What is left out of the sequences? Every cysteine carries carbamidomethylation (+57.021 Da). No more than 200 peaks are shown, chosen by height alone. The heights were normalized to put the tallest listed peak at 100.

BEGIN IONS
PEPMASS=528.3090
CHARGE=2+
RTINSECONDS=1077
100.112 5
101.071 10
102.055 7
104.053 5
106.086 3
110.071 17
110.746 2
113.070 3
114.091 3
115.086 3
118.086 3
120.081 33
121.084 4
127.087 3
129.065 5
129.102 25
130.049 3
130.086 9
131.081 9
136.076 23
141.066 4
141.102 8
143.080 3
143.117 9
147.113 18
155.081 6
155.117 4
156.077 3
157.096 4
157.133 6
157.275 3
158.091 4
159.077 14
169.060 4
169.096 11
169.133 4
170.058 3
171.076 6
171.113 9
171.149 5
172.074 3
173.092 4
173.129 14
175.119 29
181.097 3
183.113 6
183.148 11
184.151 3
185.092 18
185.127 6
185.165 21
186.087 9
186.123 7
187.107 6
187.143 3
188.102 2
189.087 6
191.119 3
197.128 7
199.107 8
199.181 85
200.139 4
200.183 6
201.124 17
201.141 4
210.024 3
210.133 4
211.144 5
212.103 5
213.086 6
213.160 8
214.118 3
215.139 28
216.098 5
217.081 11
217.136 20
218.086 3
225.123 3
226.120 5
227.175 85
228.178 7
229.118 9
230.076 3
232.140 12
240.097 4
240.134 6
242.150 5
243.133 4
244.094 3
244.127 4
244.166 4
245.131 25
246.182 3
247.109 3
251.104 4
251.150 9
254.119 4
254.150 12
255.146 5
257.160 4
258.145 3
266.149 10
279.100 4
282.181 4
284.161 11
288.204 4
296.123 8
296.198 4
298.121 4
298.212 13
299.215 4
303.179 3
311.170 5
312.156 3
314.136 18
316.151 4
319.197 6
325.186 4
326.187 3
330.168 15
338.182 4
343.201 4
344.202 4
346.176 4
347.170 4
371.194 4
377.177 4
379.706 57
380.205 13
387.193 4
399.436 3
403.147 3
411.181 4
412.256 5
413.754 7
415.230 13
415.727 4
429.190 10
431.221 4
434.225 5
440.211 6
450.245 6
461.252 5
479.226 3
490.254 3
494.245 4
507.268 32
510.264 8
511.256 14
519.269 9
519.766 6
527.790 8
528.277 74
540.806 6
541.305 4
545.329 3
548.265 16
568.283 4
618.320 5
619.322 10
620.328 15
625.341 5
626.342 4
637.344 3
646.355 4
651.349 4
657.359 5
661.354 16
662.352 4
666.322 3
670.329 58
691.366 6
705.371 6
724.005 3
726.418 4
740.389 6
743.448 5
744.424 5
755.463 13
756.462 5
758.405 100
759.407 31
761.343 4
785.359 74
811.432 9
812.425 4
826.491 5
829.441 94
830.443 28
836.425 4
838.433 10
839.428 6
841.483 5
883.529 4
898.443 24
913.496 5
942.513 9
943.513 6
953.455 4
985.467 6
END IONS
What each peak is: y1-H2O at 129.102, y1-NH3 at 130.086, y1 at 147.113, a2 at 199.181, a2 isotope at 200.183, b2 at 227.175, b2 isotope at 228.178, int LAP at 282.181, b3 at 298.212, b3 isotope at 299.215, y3 at 319.197, int PLN at 325.186, y7-NH3++ at 371.194, y7++ at 379.706, y7++ isotope at 380.205, y4 at 434.225, int PLND at 440.211, y5 at 548.265, y6 at 661.354, y6 isotope at 662.352, y7-H2O at 740.389, y7 at 758.405, y7 isotope at 759.407, y8-H2O at 811.432, y8 at 829.441, y8 isotope at 830.443
Peptide: LLAPLNDATK, very high
Mods: none | Elemental formula: C47H82N12O15 | Share of listed intensity explained: 32% | Measured neutral mass: 1054.603 Da | Order not fixed by the main ion series: A8-T9

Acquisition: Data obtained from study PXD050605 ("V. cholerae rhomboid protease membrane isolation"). The specimen is from Vibrio cholerae O1 biovar El Tor str. N16961. Experimental condition: strain: N16961; material: membrane fraction; fraction: gel band 10. Proteins were subjected to digestion with trypsin. MS instrument: Orbitrap Fusion Lumos.